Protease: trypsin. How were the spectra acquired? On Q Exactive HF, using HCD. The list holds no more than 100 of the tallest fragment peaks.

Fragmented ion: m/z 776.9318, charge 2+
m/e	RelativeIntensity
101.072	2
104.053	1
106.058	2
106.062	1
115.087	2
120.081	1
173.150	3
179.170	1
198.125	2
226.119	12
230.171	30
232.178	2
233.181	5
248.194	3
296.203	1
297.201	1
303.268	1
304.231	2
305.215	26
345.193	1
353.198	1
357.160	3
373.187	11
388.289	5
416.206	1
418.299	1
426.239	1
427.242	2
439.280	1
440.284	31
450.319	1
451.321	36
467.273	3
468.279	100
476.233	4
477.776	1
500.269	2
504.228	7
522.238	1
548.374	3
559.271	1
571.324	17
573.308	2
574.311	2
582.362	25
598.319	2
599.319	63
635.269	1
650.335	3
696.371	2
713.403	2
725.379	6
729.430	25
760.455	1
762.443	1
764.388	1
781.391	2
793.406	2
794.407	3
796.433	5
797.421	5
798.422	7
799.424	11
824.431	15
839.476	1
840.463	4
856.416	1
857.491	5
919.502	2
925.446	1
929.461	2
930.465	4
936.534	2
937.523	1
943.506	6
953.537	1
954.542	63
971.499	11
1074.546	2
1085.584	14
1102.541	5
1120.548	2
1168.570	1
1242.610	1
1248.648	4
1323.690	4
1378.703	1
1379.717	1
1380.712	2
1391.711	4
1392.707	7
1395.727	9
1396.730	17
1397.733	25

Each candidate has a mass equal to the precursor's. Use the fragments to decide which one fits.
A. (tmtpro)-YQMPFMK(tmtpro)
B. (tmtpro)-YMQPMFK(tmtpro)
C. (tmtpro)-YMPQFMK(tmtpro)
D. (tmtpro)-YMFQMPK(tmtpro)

(tmtpro)-YMPQFMK(tmtpro), labeled C.

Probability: 0.99
Assigned peaks:
ion	m/z
y1	451.321
y2	582.362
y3	729.430
y4	857.491
y5	954.542
y5++	477.776
y6	1085.584
b1	468.279
b2	599.319
b3	696.371
b4	824.431
b5	971.499
b6	1102.541
y4-H2O	839.476
y4-NH3	840.463
y5-NH3	937.523
a1	440.284
a2	571.324
a4	796.433
a5	943.506
a6	1074.546
internal PQ-CO	198.125
internal PQ	226.119
internal MPQ	357.160
internal PQF	373.187
internal MPQF	504.228
imm. Q	101.072
imm. M	104.053
imm. F	120.081
cleaved tag	305.215